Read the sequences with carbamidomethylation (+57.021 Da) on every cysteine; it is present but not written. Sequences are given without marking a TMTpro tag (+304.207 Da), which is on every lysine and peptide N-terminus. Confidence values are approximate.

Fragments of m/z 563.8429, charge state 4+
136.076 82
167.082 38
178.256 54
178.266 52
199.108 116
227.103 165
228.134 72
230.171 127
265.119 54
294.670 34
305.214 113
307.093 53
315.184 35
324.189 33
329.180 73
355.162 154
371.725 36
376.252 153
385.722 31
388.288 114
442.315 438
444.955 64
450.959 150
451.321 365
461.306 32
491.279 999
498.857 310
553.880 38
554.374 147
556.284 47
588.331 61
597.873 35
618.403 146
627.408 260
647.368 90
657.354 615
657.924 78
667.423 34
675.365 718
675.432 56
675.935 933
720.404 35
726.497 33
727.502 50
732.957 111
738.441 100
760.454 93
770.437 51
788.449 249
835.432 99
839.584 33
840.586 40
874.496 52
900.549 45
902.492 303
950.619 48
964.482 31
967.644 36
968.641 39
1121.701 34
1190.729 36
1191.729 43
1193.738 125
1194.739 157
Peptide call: ADPSLNPEQLKK, probability 99%
Mods: only the fixed ones | Chemical formula: C82[13C]21H173N19[15N]6O29 | Calculated mass: 2251.3358 Da | Mass error: +3.0 ppm | Intensity explained: 77% | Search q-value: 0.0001 | Protein's organism: Mus musculus | Observed mass: 2251.342 Da | Order not shown by the fragments: E8-Q9
Explained peaks:
- int. PE-CO, 199.108
- int. PE, 227.103
- int. LN, 228.134
- intact tag, 305.214
- int. PEQ, 355.162
- b1, 376.252
- y2++, 442.315
- y6+++, 450.959
- y1, 451.321
- b2, 491.279
- y3++, 498.857
- y4-NH3++, 554.374
- b3, 588.331
- y5-H2O++, 618.403
- y5++, 627.408
- a4, 647.368
- b4-H2O, 657.354
- y6-NH3++, 667.423
- b4, 675.365
- y6++, 675.935
- y7++, 732.957
- a5, 760.454
- b5-H2O, 770.437
- b5, 788.449
- a6, 874.496
- int. PEQLK, 900.549
- b6, 902.492

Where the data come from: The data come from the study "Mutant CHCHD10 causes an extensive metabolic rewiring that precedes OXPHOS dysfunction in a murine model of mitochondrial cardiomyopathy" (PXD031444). Source species: Mus musculus. Conditions of this sample: material: heart. Enzyme: trypsin. Spectra from Orbitrap Fusion Lumos, fragmentation method HCD.